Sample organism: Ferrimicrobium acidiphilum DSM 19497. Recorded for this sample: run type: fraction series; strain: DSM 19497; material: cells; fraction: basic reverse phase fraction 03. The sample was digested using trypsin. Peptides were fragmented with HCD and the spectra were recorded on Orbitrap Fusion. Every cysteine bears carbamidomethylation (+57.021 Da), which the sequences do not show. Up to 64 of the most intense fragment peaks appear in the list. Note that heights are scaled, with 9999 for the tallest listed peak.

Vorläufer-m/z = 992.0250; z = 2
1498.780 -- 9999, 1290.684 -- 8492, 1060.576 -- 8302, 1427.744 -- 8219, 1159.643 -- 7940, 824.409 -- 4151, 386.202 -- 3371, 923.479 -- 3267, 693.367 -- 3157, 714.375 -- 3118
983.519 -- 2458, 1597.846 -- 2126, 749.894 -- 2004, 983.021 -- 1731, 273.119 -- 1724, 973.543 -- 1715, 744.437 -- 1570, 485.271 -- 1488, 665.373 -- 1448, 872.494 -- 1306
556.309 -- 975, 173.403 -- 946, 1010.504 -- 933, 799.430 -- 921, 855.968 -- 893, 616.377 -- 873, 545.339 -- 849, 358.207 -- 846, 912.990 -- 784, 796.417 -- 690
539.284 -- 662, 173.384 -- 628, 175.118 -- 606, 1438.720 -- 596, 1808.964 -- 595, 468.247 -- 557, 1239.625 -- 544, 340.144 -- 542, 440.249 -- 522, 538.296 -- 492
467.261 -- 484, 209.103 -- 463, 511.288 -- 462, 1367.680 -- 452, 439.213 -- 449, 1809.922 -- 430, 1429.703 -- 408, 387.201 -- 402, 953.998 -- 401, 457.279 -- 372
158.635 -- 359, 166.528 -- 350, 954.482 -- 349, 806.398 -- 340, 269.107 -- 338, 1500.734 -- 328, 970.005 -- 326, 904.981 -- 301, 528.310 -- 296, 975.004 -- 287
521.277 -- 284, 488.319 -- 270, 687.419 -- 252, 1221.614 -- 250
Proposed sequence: SANLVAHMVSTQGAAGSIIR
P(correct): 99%
Lower-ranked matches: none in contention
Monoisotopic mass: 1982.0367 Da; Share of listed intensity explained: 93%; Backbone bonds with an ion: 16 of 19; Organism: Ferrimicrobium acidiphilum; Neutral mass: 1982.035 Da
Ions assigned: {"y1": 175.12, "int(AH)": 209.10, "int(HM)": 269.11, "b3": 273.12, "int(AHM)": 340.14, "a4": 358.21, "b4": 386.20, "int(VAHM)": 439.21, "a5": 457.28, "b5-18": 467.26, "b5-17": 468.25, "b5": 485.27, "y4": 488.32, "y5-17": 528.31, "b6-18": 538.30, "b6-17": 539.28, "y5": 545.34, "b6": 556.31, "y6": 616.38, "a7": 665.37, "y7": 687.42, "b7": 693.37, "y14(2+)": 714.38, "y8": 744.44, "y15(2+)": 749.89, "a8": 796.42, "y16(2+)": 799.43, "b8-18": 806.40, "b8": 824.41, "y17(2+)": 855.97, "y9": 872.49, "y18(2+)": 912.99, "b9": 923.48, "y10": 973.54, "precursor-18(2+)": 983.02, "precursor-17(2+)": 983.52, "b10": 1010.50, "y11": 1060.58, "y12": 1159.64, "b12-18": 1221.61, "b12": 1239.63, "y13": 1290.68, "b14": 1367.68, "y14": 1427.74, "b15": 1438.72, "y15": 1498.78, "y16": 1597.85}